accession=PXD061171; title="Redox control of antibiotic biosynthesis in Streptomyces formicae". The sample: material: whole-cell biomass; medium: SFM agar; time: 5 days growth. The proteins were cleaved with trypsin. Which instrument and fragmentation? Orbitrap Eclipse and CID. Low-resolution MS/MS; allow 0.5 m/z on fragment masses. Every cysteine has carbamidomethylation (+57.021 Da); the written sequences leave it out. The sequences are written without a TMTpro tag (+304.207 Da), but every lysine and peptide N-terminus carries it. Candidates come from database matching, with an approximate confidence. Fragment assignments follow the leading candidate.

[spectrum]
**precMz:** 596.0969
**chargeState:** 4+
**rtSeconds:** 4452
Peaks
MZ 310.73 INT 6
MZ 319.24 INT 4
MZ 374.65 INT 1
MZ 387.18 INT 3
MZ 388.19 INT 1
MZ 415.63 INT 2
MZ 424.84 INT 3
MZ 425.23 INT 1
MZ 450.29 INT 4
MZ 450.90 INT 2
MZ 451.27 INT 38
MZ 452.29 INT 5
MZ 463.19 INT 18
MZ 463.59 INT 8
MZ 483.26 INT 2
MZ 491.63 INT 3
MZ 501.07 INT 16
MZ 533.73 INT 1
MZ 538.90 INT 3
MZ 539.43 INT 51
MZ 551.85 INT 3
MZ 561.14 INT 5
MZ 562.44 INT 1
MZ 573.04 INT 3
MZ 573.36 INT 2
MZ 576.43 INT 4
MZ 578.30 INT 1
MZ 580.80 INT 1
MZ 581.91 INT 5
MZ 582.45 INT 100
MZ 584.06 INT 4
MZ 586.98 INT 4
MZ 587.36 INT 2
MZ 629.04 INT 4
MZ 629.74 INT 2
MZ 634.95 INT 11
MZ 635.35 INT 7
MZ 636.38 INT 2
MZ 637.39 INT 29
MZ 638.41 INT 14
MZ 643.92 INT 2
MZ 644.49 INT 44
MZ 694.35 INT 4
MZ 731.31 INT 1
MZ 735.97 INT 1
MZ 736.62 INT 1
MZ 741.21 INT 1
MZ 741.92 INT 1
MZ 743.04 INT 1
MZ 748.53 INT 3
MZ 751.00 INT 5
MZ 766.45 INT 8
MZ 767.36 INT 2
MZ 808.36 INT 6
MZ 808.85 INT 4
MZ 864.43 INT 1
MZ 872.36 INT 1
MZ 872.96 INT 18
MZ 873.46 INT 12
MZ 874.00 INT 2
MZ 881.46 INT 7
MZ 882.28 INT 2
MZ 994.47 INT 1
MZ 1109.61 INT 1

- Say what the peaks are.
  319.24 = y_2++, 451.27 = y_1, 452.29 = y_1 iso1, 463.59 = b_7+++, 501.07 = b_8+++, 539.43 = b_9+++, 551.85 = b_4++, 582.45 = b_10+++, 637.39 = y_2, 638.41 = y_2 iso1, 644.49 = b_11+++, 694.35 = b_7++, 748.53 = y_3-H2O, 751.00 = b_8++, 766.45 = y_3, 767.36 = y_3 iso1, 808.36 = b_9++, 872.96 = b_10++, 881.46 = y_4, 882.28 = y_4 iso1

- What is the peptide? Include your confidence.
  LKDHGIDLDEWK (confident, 99%)